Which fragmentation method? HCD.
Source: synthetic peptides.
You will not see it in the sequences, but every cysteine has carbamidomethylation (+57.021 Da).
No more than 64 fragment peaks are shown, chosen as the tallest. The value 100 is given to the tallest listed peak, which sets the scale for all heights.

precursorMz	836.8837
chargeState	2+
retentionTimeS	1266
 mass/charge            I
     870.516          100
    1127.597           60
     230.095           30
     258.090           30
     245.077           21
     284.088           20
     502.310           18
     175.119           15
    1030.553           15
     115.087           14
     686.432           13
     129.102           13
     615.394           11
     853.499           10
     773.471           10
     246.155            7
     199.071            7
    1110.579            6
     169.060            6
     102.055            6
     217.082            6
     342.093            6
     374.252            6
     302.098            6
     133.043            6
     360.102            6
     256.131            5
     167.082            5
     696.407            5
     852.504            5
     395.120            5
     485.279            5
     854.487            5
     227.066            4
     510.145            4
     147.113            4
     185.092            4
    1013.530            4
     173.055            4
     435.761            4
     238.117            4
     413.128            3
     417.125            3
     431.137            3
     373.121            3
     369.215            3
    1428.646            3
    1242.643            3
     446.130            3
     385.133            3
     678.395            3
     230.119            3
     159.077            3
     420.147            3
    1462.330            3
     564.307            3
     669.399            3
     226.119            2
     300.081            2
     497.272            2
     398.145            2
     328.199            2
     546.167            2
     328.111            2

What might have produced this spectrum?
EGDEDPCPSALGAKAR 99%

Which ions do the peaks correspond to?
[(175.119, "y1+ +R"), (246.155, "y2+ +A"), (374.252, "y3+ +K"), (502.310, "y5+ +GA"), (615.394, "y6+ +L"), (686.432, "y7+ +A"), (773.471, "y8+ +S"), (870.516, "y9+ +P"), (435.761, "y9++"), (1030.553, "y10+ +C"), (1127.597, "y11+ +P"), (564.307, "y11++"), (1242.643, "y12+ +D"), (302.098, "b3+ +EGD"), (431.137, "b4+ +E"), (546.167, "b5+ +D"), (485.279, "y5-NH3+"), (669.399, "y7-NH3+"), (852.504, "y9-H2O+"), (853.499, "y9-NH3+"), (1013.530, "y10-NH3+"), (1110.579, "y11-NH3+"), (169.060, "b2-H2O+"), (284.088, "b3-H2O+"), (413.128, "b4-H2O+"), (102.055, "a1+"), (159.077, "a2+"), (167.082, "internal PS-H2O"), (173.055, "internal GD"), (185.092, "internal PS"), (217.082, "internal DE-CO"), (227.066, "internal DE-H2O"), (230.095, "internal PC-CO"), (238.117, "internal PSA-H2O"), (245.077, "internal DE"), (256.131, "internal PSA"), (258.090, "internal PC"), (328.199, "internal GAKA"), (342.093, "internal DED-H2O"), (360.102, "internal DED"), (369.215, "internal PSAL"), (373.121, "internal DPC"), (417.125, "internal GDED"), (497.272, "internal PSALGA"), (133.043, "immonium C(cam)")]

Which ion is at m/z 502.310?
At m/z 502.310: y5+, corresponding to the last 5 residues (GAKAR), charge 1+.

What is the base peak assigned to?
m/z 870.516, ion y9+, the last 9 residues (PSALGAKAR), charge 1+.